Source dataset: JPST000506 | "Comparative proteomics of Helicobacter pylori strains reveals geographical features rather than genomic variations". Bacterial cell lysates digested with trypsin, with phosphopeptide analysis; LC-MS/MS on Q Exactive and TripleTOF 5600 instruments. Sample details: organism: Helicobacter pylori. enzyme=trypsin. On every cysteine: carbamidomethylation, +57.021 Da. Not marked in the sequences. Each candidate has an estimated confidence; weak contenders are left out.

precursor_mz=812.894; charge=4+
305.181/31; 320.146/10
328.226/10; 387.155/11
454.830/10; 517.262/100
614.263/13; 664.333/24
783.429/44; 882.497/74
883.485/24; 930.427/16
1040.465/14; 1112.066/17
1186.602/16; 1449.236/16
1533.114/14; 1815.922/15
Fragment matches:
305.181: y3+
517.262: y5+
664.333: y6+
328.226: b3+
783.429: b7+
882.497: b8+
Leading candidate: TLLKPDDVMDGVASM[+15.9949]IHEVGIEAM[+15.9949]FPDGTK (35%) or TLLKPDDVM[+15.9949]DGVASMIHEVGIEAM[+15.9949]FPDGTK (15%) or TLLKPDDVM[+15.9949]DGVASM[+15.9949]IHEVGIEAMFPDGTK (10%)
These differ only in where the modification sits.
Measured neutral mass: 3247.547 Da